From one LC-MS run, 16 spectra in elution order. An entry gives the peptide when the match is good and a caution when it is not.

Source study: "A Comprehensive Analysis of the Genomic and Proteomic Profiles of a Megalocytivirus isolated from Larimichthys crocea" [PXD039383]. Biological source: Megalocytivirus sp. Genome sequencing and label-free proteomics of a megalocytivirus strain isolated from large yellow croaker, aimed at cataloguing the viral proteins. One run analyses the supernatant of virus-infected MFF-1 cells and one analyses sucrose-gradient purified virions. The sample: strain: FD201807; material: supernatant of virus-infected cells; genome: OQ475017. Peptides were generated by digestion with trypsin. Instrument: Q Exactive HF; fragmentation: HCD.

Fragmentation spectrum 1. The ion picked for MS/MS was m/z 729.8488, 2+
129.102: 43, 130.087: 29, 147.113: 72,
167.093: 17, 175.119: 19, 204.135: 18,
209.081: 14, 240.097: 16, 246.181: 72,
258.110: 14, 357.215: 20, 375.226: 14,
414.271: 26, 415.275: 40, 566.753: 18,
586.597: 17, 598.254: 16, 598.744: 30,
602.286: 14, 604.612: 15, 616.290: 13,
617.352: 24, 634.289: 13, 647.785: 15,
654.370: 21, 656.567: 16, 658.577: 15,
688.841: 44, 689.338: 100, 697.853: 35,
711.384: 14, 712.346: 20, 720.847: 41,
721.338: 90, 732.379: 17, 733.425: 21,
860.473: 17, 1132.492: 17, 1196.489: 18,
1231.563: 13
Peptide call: QEM(ox)H(cam)KDLEEVK
Certainty: 75%
Ion assignments:
* 147.113 = y1+
* 246.181 = y2+
* 375.226 = y3+
* 617.352 = y5+
* 732.379 = y6+
* 860.473 = y7+
* 258.110 = b2+
* 129.102 = y1-H2O+
* 130.087 = y1-NH3+
* 357.215 = y3-H2O+
* 240.097 = b2-H2O+
* 1196.489 = b9-NH3+
* 598.254 = b9-H2O++
* 598.744 = b9-NH3++
* 647.785 = b10-H2O++
* 697.853 = prec-CH4SO++
* 720.847 = prec-H2O++
* 721.338 = prec-NH3++

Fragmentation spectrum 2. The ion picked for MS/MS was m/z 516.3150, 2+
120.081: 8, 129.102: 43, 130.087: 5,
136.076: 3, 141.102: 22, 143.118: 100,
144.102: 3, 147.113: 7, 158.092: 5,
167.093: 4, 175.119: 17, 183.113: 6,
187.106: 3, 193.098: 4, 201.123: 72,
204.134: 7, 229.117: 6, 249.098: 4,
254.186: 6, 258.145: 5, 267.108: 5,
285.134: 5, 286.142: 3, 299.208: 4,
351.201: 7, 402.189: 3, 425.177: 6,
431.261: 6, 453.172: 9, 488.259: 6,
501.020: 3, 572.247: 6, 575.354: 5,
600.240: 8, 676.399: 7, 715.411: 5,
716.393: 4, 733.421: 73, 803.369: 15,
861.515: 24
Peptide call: (cam)-IKGTSLSIR
Certainty: 85%
Ion assignments:
* 175.119 = y1+
* 575.354 = y5+
* 676.399 = y6+
* 733.421 = y7+
* 861.515 = y8+
* 431.261 = y8++
* 299.208 = b2+
* 158.092 = y1-NH3+
* 715.411 = y7-H2O+
* 716.393 = y7-NH3+
* 143.118 = a1+
* 183.113 = internal-SL-H2O
* 201.123 = internal-SL

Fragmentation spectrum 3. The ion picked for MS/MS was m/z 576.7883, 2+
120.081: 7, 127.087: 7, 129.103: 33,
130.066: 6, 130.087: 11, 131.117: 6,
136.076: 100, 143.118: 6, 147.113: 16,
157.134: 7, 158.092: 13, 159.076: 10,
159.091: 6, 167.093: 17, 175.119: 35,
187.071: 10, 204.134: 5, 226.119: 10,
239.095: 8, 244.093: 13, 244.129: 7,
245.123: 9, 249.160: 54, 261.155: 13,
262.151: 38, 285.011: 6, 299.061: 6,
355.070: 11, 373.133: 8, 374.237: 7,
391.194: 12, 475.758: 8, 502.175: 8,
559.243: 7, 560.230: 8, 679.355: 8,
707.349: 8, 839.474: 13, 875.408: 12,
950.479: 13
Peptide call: YIDQEELNK via the M+1 peak
Certainty: 75%
Ion assignments:
* 147.113 = y1+
* 261.155 = y2+
* 374.237 = y3+
* 875.408 = y7+
* 129.103 = y1-H2O+
* 130.087 = y1-NH3+
* 244.129 = y2-NH3+
* 249.160 = a2+
* 373.133 = internal-DQE
* 502.175 = internal-DQEE
* 136.076 = imm Y

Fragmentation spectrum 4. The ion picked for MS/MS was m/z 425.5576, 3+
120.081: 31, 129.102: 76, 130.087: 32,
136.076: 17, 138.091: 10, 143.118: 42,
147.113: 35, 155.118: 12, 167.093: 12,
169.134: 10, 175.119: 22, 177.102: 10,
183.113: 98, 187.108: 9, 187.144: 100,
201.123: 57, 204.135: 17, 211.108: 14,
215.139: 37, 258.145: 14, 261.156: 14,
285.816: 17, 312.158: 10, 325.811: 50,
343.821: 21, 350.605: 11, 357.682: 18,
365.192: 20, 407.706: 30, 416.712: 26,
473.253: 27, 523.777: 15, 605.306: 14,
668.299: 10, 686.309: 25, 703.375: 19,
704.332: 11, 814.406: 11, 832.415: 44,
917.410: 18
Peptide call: EVTLED(cam)RLDK
Certainty: 40%
Could also be: EVTLEDRLD(cam)K, probability 30%
Ion assignments, taking the likeliest candidate:
* 147.113 = y1+
* 703.375 = y5+
* 832.415 = y6+
* 416.712 = y6++
* 473.253 = y7++
* 523.777 = y8++
* 129.102 = y1-H2O+
* 130.087 = y1-NH3+
* 814.406 = y6-H2O+
* 407.706 = y6-H2O++
* 211.108 = b2-H2O+
* 312.158 = b3-H2O+
* 201.123 = a2+

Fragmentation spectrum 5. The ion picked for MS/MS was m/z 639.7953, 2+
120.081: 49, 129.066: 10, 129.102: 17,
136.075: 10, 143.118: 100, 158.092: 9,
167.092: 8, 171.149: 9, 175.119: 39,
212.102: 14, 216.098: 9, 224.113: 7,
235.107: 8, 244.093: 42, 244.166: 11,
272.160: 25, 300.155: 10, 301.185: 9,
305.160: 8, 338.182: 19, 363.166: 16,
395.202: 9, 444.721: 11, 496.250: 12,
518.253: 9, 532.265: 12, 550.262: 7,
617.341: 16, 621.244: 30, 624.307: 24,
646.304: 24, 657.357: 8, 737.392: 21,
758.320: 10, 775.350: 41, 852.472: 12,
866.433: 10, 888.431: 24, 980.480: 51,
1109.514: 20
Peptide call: AGDFLENH(cam)YR
Certainty: 75%
Ion assignments:
* 175.119 = y1+
* 338.182 = y2+
* 532.265 = y3+
* 646.304 = y4+
* 775.350 = y5+
* 888.431 = y6+
* 444.721 = y6++
* 518.253 = y7++
* 129.066 = b2+
* 244.093 = b3+
* 158.092 = y1-NH3+
* 758.320 = y5-NH3+
* 216.098 = a3+
* 120.081 = imm F
* 136.075 = imm Y

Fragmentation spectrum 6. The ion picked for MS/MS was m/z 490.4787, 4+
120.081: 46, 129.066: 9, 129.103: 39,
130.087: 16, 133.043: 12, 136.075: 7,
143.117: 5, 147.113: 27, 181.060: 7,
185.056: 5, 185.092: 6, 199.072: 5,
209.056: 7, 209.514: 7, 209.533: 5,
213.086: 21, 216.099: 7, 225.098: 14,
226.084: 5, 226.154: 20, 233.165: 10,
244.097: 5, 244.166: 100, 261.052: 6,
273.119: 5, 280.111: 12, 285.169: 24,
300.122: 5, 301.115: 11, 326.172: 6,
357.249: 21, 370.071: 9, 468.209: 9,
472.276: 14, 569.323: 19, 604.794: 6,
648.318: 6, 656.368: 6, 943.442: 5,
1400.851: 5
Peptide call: NEC(cam)FLSHKD(cam)DSPDLPK
Certainty: 35%
Could also be: NEC(cam)FLSHKDD(cam)SPDLPK, probability 35%
Ion assignments, taking the likeliest candidate:
* 147.113 = y1+
* 244.166 = y2+
* 357.249 = y3+
* 472.276 = y4+
* 569.323 = y5+
* 285.169 = y5++
* 656.368 = y6+
* 943.442 = y8+
* 604.794 = y10++
* 648.318 = y11++
* 244.097 = b2+
* 129.103 = y1-H2O+
* 130.087 = y1-NH3+
* 226.154 = y2-H2O+
* 226.084 = b2-H2O+
* 216.099 = a2+
* 185.092 = internal-SP
* 213.086 = internal-PD
* 225.098 = internal-SH
* 300.122 = internal-DSP
* 326.172 = internal-PDL
* 120.081 = imm F
* 133.043 = imm C(cam)

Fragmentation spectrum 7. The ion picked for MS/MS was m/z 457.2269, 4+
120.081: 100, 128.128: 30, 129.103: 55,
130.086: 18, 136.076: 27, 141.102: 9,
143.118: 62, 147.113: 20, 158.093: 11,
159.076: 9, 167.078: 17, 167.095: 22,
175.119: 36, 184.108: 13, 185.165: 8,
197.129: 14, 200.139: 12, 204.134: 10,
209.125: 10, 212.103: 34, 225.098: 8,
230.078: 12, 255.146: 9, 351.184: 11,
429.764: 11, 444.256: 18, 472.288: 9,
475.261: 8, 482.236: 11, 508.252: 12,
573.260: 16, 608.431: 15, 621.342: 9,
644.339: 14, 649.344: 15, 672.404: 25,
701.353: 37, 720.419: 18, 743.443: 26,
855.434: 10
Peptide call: HSTVFDNLPNPED(cam)RK
Certainty: 30%
Could also be: HSTVFD(cam)NLPNPEDRK, probability 5%
Ion assignments, taking the likeliest candidate:
* 147.113 = y1+
* 475.261 = y3+
* 701.353 = y5+
* 351.184 = y5++
* 225.098 = b2+
* 129.103 = y1-H2O+
* 130.086 = y1-NH3+
* 120.081 = imm F

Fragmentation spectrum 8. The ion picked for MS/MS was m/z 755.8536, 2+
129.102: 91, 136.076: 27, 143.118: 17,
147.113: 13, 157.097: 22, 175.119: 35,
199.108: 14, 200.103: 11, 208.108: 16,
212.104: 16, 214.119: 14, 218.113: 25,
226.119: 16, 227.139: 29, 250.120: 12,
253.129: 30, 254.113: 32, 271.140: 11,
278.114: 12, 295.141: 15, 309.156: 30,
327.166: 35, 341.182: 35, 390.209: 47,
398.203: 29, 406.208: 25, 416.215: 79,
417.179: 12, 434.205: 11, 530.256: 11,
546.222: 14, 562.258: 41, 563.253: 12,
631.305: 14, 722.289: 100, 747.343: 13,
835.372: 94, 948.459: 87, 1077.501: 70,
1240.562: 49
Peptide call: (fo)-KNYELLC(cam)GDNTR
Certainty: 85%
Ion assignments:
* 175.119 = y1+
* 390.209 = y3+
* 562.258 = y5+
* 722.289 = y6+
* 835.372 = y7+
* 948.459 = y8+
* 1077.501 = y9+
* 1240.562 = y10+
* 157.097 = b1+
* 271.140 = b2+
* 434.205 = b3+
* 253.129 = b2-H2O+
* 254.113 = b2-NH3+
* 417.179 = b3-NH3+
* 546.222 = b4-NH3+
* 129.102 = a1+
* 406.208 = a3+
* 747.343 = prec-NH3++
* 250.120 = internal-NY-CO
* 278.114 = internal-NY
* 136.076 = imm Y

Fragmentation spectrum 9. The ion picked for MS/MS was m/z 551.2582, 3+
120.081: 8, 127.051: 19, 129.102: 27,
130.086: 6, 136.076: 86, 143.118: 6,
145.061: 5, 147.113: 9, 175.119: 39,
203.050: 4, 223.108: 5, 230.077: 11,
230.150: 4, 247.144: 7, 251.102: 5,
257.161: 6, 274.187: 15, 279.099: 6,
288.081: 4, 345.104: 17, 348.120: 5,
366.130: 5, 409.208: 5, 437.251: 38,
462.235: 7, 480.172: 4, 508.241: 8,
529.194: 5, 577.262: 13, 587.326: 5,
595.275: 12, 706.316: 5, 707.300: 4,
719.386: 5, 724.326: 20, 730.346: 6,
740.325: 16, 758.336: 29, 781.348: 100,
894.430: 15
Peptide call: KTYDSYLGD(cam)DYVR
Certainty: 40%
Could also be: KTYDSYLGDD(cam)YVR, probability 35%
Ion assignments, taking the likeliest candidate:
* 175.119 = y1+
* 274.187 = y2+
* 437.251 = y3+
* 724.326 = y5+
* 781.348 = y6+
* 894.430 = y7+
* 230.150 = b2+
* 508.241 = b4+
* 595.275 = b5+
* 758.336 = b6+
* 257.161 = y2-NH3+
* 706.316 = y5-H2O+
* 707.300 = y5-NH3+
* 577.262 = b5-H2O+
* 740.325 = b6-H2O+
* 730.346 = a6+
* 223.108 = internal-SY-CO
* 230.077 = internal-GD(cam)
* 251.102 = internal-SY
* 279.099 = internal-YD
* 288.081 = internal-D(cam)D
* 345.104 = internal-GD(cam)D
* 348.120 = internal-YDS-H2O
* 366.130 = internal-YDS
* 529.194 = internal-YDSY
* 136.076 = imm Y

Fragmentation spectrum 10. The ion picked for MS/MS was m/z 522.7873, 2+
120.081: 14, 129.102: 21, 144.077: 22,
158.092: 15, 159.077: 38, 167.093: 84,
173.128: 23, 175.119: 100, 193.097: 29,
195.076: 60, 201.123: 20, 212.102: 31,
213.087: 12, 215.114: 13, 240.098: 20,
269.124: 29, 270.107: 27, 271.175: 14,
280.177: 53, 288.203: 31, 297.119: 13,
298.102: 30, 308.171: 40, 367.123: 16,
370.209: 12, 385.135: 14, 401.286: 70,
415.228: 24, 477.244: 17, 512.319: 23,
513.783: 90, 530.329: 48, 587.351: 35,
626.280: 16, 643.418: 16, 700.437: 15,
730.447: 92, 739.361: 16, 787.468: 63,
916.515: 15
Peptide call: QE(cam)SLELIR
Certainty: 75%
Ion assignments:
* 175.119 = y1+
* 288.203 = y2+
* 401.286 = y3+
* 530.329 = y4+
* 643.418 = y5+
* 730.447 = y6+
* 916.515 = y7+
* 158.092 = y1-NH3+
* 271.175 = y2-NH3+
* 512.319 = y4-H2O+
* 297.119 = b2-H2O+
* 298.102 = b2-NH3+
* 385.135 = b3-NH3+
* 626.280 = b5-H2O+
* 739.361 = b6-H2O+
* 513.783 = prec-H2O++
* 173.128 = internal-SL-CO
* 201.123 = internal-SL

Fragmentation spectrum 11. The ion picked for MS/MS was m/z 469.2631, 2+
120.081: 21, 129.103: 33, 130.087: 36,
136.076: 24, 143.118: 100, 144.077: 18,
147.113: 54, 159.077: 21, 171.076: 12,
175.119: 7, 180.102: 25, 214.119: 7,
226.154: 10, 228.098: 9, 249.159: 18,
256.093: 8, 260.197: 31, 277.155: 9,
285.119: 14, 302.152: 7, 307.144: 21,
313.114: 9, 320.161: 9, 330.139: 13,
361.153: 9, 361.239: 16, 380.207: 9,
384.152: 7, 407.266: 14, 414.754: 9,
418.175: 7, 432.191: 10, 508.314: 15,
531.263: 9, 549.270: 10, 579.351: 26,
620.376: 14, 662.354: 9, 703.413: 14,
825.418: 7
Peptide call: (cam)-LM(ox)NVFLK
Certainty: 90%
Ion assignments:
* 147.113 = y1+
* 260.197 = y2+
* 407.266 = y3+
* 620.376 = y5+
* 432.191 = b3+
* 531.263 = b4+
* 129.103 = y1-H2O+
* 130.087 = y1-NH3+
* 703.413 = y6-CH4SO+
* 143.118 = a1+
* 214.119 = internal-NV
* 361.153 = internal-M(ox)NV
* 120.081 = imm F

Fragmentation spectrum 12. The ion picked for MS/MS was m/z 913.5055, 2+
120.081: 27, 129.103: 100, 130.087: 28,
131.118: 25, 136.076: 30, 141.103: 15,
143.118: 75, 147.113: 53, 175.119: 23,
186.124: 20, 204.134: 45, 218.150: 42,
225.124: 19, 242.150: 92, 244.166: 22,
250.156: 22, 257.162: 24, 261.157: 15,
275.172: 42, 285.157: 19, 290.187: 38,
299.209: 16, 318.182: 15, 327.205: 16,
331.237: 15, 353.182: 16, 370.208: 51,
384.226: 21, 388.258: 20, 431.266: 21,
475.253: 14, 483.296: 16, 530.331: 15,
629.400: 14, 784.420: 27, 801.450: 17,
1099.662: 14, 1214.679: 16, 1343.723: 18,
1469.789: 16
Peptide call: LQQLEDK(cam)LNNELLAK
Certainty: 55%
Could also be: LQQLED(cam)KLNNELLAK, probability 20%
Ion assignments, taking the likeliest candidate:
* 147.113 = y1+
* 218.150 = y2+
* 331.237 = y3+
* 801.450 = y7+
* 1099.662 = y9+
* 1214.679 = y10+
* 1343.723 = y11+
* 242.150 = b2+
* 370.208 = b3+
* 483.296 = b4+
* 129.103 = y1-H2O+
* 130.087 = y1-NH3+
* 784.420 = y7-NH3+
* 225.124 = b2-NH3+
* 353.182 = b3-NH3+

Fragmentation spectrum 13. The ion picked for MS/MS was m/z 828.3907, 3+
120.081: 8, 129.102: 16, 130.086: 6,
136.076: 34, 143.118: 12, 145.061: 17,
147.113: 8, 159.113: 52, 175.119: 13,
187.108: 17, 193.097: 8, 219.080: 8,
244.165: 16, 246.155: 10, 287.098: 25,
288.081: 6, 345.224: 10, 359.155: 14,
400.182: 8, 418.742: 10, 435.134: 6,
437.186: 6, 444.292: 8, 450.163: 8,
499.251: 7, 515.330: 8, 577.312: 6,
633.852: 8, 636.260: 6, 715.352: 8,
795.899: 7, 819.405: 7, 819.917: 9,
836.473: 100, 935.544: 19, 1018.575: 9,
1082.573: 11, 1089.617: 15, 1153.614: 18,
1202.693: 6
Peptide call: SVD(cam)DYQEC(cam)YLAM(ox)VPSHAVVAR
Certainty: 25%
Could also be: (cam)-SVDDYQEC(cam)YLAM(ox)VPSHAVVAR, probability 5%
Ion assignments, taking the likeliest candidate:
* 175.119 = y1+
* 246.155 = y2+
* 345.224 = y3+
* 444.292 = y4+
* 515.330 = y5+
* 836.473 = y8+
* 418.742 = y8++
* 935.544 = y9+
* 1082.573 = y10+
* 1153.614 = y11+
* 577.312 = y11++
* 633.852 = y12++
* 187.108 = b2+
* 359.155 = b3+
* 1018.575 = y10-CH4SO+
* 1089.617 = y11-CH4SO+
* 1202.693 = y12-CH4SO+
* 159.113 = a2+
* 219.080 = internal-AM(ox)
* 288.081 = internal-D(cam)D
* 437.186 = internal-C(cam)YL
* 136.076 = imm Y

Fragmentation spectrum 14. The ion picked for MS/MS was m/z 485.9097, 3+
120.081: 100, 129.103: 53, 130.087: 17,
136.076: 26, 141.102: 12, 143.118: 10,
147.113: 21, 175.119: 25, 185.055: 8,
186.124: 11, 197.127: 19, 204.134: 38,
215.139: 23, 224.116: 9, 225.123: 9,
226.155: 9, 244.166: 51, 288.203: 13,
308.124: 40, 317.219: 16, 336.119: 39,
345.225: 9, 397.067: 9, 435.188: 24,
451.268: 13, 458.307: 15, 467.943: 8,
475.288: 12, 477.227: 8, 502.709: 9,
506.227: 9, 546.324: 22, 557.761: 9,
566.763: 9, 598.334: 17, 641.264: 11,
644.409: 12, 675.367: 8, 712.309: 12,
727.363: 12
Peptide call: (cam)-DYVAQFEASALGK
Certainty: 40%
Could also be: D(cam)YVAQFEASALGK, probability 35%
Ion assignments, taking the likeliest candidate:
* 147.113 = y1+
* 204.134 = y2+
* 317.219 = y3+
* 475.288 = y5+
* 546.324 = y6+
* 675.367 = y7+
* 336.119 = b2+
* 435.188 = b3+
* 506.227 = b4+
* 129.103 = y1-H2O+
* 130.087 = y1-NH3+
* 186.124 = y2-H2O+
* 308.124 = a2+
* 120.081 = imm F
* 136.076 = imm Y

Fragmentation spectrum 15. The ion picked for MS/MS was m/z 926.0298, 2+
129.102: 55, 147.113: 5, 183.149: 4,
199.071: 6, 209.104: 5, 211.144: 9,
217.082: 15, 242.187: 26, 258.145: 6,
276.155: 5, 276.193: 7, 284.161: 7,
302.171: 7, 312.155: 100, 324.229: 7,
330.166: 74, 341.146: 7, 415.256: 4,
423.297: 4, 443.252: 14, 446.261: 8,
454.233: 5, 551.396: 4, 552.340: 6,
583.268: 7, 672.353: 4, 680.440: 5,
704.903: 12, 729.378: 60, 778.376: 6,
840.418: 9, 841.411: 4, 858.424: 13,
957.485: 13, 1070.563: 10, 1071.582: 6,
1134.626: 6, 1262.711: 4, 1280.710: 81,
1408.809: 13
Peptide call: DTIIKPLLVEPE(cam)GLEK
Certainty: 70%
Ion assignments:
* 147.113 = y1+
* 276.155 = y2+
* 446.261 = y4+
* 729.378 = y6+
* 858.424 = y7+
* 957.485 = y8+
* 1070.563 = y9+
* 1280.710 = y11+
* 1408.809 = y12+
* 704.903 = y12++
* 217.082 = b2+
* 330.166 = b3+
* 443.252 = b4+
* 129.102 = y1-H2O+
* 258.145 = y2-H2O+
* 840.418 = y7-H2O+
* 1262.711 = y11-H2O+
* 199.071 = b2-H2O+
* 312.155 = b3-H2O+
* 302.171 = a3+
* 415.256 = a4+
* 183.149 = internal-PL-CO
* 211.144 = internal-PL
* 242.187 = internal-IK
* 324.229 = internal-PLL
* 341.146 = internal-PE(cam)G
* 423.297 = internal-PLLV
* 454.233 = internal-PE(cam)GL
* 552.340 = internal-PLLVE
* 583.268 = internal-PE(cam)GLE

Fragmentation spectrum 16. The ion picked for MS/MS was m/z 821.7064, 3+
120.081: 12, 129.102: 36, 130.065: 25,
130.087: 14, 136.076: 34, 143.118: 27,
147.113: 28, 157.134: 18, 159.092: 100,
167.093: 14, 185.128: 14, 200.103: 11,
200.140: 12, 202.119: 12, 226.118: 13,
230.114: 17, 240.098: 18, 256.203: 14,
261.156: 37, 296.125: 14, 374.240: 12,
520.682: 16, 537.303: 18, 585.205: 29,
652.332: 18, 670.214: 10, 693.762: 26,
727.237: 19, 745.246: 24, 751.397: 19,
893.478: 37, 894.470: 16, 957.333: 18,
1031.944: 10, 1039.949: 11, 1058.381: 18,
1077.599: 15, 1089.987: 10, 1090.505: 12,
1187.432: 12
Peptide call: (cam)-EPAC(cam)DDPDTEQAALAAVDYINK
Certainty: 35%
Could also be: E(cam)PAC(cam)DDPDTEQAALAAVDYINK, probability 15%; EPAC(cam)DD(cam)PDTEQAALAAVDYINK, probability 10%; EPAC(cam)D(cam)DPDTEQAALAAVDYINK, probability 10%
Ion assignments, taking the likeliest candidate:
* 147.113 = y1+
* 261.156 = y2+
* 374.240 = y3+
* 537.303 = y4+
* 652.332 = y5+
* 751.397 = y6+
* 893.478 = y8+
* 1077.599 = y10+
* 1090.505 = y20++
* 745.246 = b6+
* 957.333 = b8+
* 1058.381 = b9+
* 1187.432 = b10+
* 129.102 = y1-H2O+
* 130.087 = y1-NH3+
* 727.237 = b6-H2O+
* 157.134 = internal-AL-CO
* 185.128 = internal-AL
* 200.103 = internal-QA
* 136.076 = imm Y